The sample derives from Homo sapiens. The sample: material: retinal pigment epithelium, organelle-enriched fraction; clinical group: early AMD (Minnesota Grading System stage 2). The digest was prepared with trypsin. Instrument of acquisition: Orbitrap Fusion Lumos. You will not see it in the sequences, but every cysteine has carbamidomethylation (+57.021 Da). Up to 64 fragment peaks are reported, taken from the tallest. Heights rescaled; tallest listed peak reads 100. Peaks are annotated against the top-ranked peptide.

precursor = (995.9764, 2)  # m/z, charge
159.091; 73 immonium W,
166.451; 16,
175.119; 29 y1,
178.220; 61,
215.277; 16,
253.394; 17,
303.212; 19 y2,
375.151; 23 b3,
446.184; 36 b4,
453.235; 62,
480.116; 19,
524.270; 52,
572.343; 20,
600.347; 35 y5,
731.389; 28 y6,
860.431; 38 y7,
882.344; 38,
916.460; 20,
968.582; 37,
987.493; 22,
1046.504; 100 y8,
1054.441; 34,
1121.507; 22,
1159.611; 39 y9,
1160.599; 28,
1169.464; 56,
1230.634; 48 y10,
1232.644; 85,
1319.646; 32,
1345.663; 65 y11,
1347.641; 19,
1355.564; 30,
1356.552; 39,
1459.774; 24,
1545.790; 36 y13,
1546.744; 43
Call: GMWASLDALWEMPAEKR, 99%
PTMs: none
Monoisotopic mass: 1989.9441 Da
Precursor error: -2.9 ppm
Matched intensity: 42%
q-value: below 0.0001
Protein match: CAAX prenyl protease 1 homolog (ZMPSTE24, O75844)
Residues whose order the peaks leave open: G1-W3, S5-L6, P13-E15